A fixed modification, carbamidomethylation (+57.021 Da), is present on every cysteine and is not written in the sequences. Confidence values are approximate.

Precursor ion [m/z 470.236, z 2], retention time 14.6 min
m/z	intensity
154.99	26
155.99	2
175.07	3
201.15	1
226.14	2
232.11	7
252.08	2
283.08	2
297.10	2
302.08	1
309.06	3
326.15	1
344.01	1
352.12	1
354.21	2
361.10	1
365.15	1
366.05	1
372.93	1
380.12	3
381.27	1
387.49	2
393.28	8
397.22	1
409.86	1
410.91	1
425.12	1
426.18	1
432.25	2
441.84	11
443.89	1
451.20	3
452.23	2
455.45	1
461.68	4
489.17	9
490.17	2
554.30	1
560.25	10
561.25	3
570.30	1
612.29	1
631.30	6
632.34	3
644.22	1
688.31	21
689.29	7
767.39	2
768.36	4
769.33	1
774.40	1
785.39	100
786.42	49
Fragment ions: 154.99 -> b2, 175.07 -> y1, 232.11 -> y2, 252.08 -> b3, 309.06 -> b4, 380.12 -> b5, 393.28 -> y9(2+), 441.84 -> y10(2+), 451.20 -> b6, 489.17 -> y5, 560.25 -> y6, 631.30 -> y7, 632.34 -> y7 13C, 688.31 -> y8, 689.29 -> y8 13C, 768.36 -> y9-NH3, 769.33 -> y9-NH3 13C, 785.39 -> y9, 786.42 -> y9 13C
Interpretation: GPPGAAGAEGR
Probability correct: 99%
Other candidates: none found
Elemental formula: C38H62N14O14 | Intensity explained: 84% | Bond coverage: 8 of 10 | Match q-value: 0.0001 | Species: Homo sapiens | Order taken from the database: G7-E9

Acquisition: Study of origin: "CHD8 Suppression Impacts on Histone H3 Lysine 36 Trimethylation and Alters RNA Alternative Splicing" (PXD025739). The sample was sourced from Homo sapiens. Sample conditions: strain: iPSC-derived neural progenitor line GM8330-8; material: nuclear fraction; treatment: CHD8 immunoprecipitation (antibody NB100-60417, N-terminal); extract: co-immunoprecipitate, in-gel trypsin digest. Digestion of the proteins employed trypsin. Instrument used: Orbitrap Fusion. Fragmentation used: HCD. Expect fragment mass errors of up to 0.5 m/z.